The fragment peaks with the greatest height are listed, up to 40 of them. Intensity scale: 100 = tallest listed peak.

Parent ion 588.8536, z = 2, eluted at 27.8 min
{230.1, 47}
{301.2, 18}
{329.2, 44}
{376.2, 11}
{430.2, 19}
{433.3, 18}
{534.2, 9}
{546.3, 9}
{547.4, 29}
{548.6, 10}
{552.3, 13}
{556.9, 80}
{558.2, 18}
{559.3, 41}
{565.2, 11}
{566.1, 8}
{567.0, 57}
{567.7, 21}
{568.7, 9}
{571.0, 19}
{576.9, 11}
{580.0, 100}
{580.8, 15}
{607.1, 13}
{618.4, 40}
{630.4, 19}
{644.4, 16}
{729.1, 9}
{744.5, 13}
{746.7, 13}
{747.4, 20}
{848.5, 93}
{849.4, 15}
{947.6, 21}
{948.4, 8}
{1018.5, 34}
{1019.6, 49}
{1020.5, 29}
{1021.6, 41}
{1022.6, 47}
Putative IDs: {"[TMT6plex]-VTEANGK[TMT6plex]": "99%"}
Chemical formula: C45[13C]8H91N11[15N]2O16 | Explained intensity: 45% | Cleavages seen: 6 of 6 | Order not shown by the fragments: none
Labelled peaks: 376.2 [y1]; 433.3 [y2]; 547.4 [y3]; 618.4 [y4]; 747.4 [y5]; 848.5 [y6]; 329.2 [b1]; 430.2 [b2]; 559.3 [b3]; 630.4 [b4]; 744.5 [b5]; 301.2 [a1]; 580.0 [precursor-H2O²⁺]; 548.6 [y3 13C]; 849.4 [y6 13C]

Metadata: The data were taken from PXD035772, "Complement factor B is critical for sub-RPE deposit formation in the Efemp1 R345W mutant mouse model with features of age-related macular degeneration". organism=Mus musculus. The study tests whether alternative complement pathway factor B (Cfb) is needed for sub-RPE deposit formation in Efemp1 R345W knock-in mice, a model with features of age-related macular degeneration. Eye proteomes from aged mice of different genotypes were compared by TMT11 multiplexed quantitative proteomics. All runs are fractions of one pooled labelled sample. The proteins had been digested by trypsin. Setup: Orbitrap Fusion Lumos, CID. MS2 resolution: low (0.5 m/z tolerance).